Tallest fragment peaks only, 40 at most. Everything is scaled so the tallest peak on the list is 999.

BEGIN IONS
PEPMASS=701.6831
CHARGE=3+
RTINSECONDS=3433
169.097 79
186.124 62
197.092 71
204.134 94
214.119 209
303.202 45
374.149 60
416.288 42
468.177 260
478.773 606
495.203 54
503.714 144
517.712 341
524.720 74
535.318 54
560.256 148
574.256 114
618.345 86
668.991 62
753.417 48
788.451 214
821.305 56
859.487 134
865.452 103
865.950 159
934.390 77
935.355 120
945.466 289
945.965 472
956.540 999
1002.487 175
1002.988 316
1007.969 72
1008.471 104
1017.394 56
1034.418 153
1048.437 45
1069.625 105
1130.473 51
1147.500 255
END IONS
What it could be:
1. VNC[Carbamidomethyl]C[Carbamidomethyl]YTHVLPAGLSDIVGK (0.99)
Molecular formula: C91H147N25O28S2; Precursor mass error: -0.7 ppm; Matched intensity: 87%; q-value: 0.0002
Matched peaks: 204.134: y2, 303.202: y3, 416.288: y4, 618.345: y6, 788.451: y8, 859.487: y9, 956.540: y10, 478.773: y10++, 1069.625: y11, 535.318: y11++, 865.452: y16++, 945.466: y17++, 1002.487: y18++, 214.119: b2, 374.149: b3, 935.355: b7, 468.177: b7++, 1034.418: b8, 517.712: b8++, 1147.500: b9, 574.256: b9++, 197.092: b2-NH3, 1017.394: b8-NH3, 1130.473: b9-NH3, 186.124: a2, 169.097: internal-PA, 865.950: y16++ iso1, 945.965: y17++ iso1, 1002.988: y18++ iso1

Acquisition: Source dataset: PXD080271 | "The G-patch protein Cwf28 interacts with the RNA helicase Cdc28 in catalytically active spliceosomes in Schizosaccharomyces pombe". The sample comes from Schizosaccharomyces pombe. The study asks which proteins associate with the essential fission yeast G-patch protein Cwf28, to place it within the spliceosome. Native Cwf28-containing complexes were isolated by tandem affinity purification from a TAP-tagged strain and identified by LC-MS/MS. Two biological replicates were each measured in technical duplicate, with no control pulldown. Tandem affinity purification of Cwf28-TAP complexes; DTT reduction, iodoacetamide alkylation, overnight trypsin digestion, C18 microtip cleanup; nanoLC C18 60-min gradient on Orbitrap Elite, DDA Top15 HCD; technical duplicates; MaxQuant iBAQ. Recorded for this sample: strain: h- cwf28-TAP::KanMX4; genotype: Cwf28 C-terminally TAP-tagged; material: tandem affinity purification eluate from cells; treatment: bait: Cwf28-TAP; medium: YE + 5S, 32 °C; extract: tandem affinity purification, tryptic digest. Digestion of the proteins employed trypsin. Instrument: LTQ Orbitrap Elite, HCD.